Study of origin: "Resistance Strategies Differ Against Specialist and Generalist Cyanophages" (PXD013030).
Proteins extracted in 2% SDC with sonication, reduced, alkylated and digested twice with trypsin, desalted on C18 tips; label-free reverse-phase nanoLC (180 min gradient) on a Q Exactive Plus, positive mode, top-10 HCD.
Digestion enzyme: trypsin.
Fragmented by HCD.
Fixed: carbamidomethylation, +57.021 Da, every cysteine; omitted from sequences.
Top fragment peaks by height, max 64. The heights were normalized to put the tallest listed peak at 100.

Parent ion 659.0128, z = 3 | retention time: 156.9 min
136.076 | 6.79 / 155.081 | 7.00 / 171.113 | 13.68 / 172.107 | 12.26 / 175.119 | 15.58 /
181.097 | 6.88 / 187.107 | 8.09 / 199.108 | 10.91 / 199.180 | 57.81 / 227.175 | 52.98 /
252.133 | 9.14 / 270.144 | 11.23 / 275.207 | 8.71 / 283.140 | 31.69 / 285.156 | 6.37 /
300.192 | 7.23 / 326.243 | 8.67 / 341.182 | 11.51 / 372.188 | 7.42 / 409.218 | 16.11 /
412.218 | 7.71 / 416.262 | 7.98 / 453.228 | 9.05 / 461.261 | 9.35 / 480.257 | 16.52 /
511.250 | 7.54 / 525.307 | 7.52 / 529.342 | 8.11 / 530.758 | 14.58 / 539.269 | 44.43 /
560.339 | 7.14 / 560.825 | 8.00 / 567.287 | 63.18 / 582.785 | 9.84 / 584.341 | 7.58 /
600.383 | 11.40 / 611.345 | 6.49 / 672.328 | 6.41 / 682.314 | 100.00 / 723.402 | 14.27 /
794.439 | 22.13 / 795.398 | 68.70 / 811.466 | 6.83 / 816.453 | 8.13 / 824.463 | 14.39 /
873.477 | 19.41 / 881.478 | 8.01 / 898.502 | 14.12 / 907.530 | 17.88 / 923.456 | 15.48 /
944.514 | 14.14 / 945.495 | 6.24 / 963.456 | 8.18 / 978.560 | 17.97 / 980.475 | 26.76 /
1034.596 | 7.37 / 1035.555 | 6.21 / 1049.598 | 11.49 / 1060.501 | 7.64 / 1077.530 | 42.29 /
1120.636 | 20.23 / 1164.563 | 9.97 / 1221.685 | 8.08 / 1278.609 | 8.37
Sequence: LLVSNGLNSPGQLDSASFR (confidence 99%)
Chemical formula: C85H139N25O29
Calculated monoisotopic mass: 1974.0171 Da
Matched intensity: 70%
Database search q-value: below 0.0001
Order not fixed by the main ion series: S4-G6, S17-F18
Identified fragments:
175.119: y1
409.218: y3
480.257: y4
567.287: y5
682.314: y6
795.398: y7
923.456: y8
980.475: y9
1077.530: y10
539.269: y10^2
1164.563: y11
582.785: y11^2
1278.609: y12
227.175: b2
326.243: b3
584.341: b6
811.466: b8
898.502: b9
453.228: y8-18^2
963.456: y9-17
1060.501: y10-17
530.758: y10-17^2
794.439: b8-17
881.478: b9-17
199.180: a2
155.081: int PG
171.113: int GL
187.107: int VS
283.140: int PGQ
285.156: int NGL
300.192: int LVS
372.188: int SNGL
412.218: int LNSP
511.250: int PGQLD